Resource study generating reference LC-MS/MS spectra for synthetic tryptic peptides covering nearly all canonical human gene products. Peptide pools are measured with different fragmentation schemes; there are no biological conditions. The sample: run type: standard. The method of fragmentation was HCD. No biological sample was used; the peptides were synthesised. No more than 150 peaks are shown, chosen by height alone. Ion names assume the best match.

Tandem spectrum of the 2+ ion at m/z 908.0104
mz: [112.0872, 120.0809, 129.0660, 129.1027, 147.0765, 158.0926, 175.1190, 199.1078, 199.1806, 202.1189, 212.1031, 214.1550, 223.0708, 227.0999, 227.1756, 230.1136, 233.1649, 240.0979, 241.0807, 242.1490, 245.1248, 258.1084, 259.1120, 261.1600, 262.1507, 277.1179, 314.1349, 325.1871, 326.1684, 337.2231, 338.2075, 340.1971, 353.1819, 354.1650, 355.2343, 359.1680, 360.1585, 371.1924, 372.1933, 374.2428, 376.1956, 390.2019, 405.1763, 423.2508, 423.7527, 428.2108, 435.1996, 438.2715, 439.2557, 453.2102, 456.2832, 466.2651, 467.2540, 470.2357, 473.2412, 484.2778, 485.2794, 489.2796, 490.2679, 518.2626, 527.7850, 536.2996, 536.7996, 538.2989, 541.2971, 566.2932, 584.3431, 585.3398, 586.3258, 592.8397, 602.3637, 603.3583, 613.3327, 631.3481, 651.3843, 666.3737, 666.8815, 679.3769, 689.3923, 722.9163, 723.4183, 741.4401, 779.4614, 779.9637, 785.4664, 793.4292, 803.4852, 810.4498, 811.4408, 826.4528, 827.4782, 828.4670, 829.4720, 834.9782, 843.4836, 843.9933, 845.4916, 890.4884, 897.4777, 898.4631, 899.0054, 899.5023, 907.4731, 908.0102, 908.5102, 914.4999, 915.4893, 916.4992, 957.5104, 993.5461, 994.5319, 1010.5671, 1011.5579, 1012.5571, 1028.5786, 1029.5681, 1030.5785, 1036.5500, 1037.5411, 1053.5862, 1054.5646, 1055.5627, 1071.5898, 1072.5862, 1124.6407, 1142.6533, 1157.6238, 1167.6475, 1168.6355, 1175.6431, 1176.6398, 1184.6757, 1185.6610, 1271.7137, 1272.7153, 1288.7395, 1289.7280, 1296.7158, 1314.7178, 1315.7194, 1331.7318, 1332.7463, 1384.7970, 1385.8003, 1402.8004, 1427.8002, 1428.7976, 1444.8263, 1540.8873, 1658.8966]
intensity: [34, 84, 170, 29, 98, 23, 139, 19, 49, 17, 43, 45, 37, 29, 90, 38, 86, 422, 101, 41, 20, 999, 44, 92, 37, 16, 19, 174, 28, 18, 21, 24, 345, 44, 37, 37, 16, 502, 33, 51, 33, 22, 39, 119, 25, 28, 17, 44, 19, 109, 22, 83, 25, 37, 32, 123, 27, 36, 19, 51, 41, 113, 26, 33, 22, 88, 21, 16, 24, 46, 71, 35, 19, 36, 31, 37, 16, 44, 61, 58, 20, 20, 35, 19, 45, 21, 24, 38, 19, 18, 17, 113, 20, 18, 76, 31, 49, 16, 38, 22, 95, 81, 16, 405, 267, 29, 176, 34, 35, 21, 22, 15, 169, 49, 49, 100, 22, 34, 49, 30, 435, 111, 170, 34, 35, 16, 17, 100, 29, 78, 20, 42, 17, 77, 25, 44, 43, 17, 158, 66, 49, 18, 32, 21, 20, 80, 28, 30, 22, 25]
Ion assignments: 175.1190 -> y(1) +R; 262.1507 -> y(2) +S; 376.1956 -> y(3) +N; 489.2796 -> y(4) +L; 602.3637 -> y(5) +L; 845.4916 -> y(7) +SR; 423.2508 -> y(7)^2; 1071.5898 -> y(9) +PE; 536.2996 -> y(9)^2; 1184.6757 -> y(10) +I; 592.8397 -> y(10)^2; 1331.7318 -> y(11) +F; 666.3737 -> y(11)^2; 1444.8263 -> y(12) +I; 722.9163 -> y(12)^2; 779.4614 -> y(13)^2 +I; 843.4836 -> y(14)^2 +Q; 258.1084 -> b(2) +EQ; 371.1924 -> b(3) +I; 484.2778 -> b(4) +I; 631.3481 -> b(5) +F; 158.0926 -> y(1)-17; 245.1248 -> y(2)-17; 359.1680 -> y(3)-17; 741.4401 -> y(6)-17; 827.4782 -> y(7)-18; 828.4670 -> y(7)-17; 957.5104 -> y(8)-17; 1053.5862 -> y(9)-18; 1054.5646 -> y(9)-17; 527.7850 -> y(9)-17^2; 1167.6475 -> y(10)-17; 1314.7178 -> y(11)-17; 1427.8002 -> y(12)-17; 1540.8873 -> y(13)-17; 834.9782 -> y(14)-17^2; 240.0979 -> b(2)-18; 241.0807 -> b(2)-17; 353.1819 -> b(3)-18; 354.1650 -> b(3)-17; 466.2651 -> b(4)-18; 467.2540 -> b(4)-17; 613.3327 -> b(5)-18; 230.1136 -> a(2); 456.2832 -> a(4); 899.0054 -> prec-18^2; 908.0102 -> prec^2; 199.1806 -> int. II-28; 214.1550 -> int. QI-28; 227.1756 -> int. II; 233.1649 -> int. IF-28; 242.1490 -> int. QI; 261.1600 -> int. IF; 314.1349 -> int. PES; 355.2343 -> int. QII; 374.2428 -> int. IIF; 470.2357 -> int. PESR; 112.0872 -> imm. R-17; 120.0809 -> imm. F; 259.1120 -> b(2) isotope; 372.1933 -> b(3) isotope; 423.7527 -> y(7)^2 isotope; 485.2794 -> b(4) isotope; 536.7996 -> y(9)^2 isotope; 666.8815 -> y(11)^2 isotope; 723.4183 -> y(12)^2 isotope; 779.9637 -> y(13)^2 isotope; 829.4720 -> y(7)-17 isotope; 899.5023 -> prec-18^2 isotope; 908.5102 -> prec^2 isotope; 1055.5627 -> y(9)-17 isotope; 1072.5862 -> y(9) isotope; 1315.7194 -> y(11)-17 isotope; 1332.7463 -> y(11) isotope; 1428.7976 -> y(12)-17 isotope
Candidate: EQIIFIPESRLLNSR (0.99)
Modifications: none; Monoisotopic mass: 1814.0050 Da; Matched intensity: 70%; Bond coverage: 12 of 14; Order not fixed by the main ion series: P7-E8, S9-R10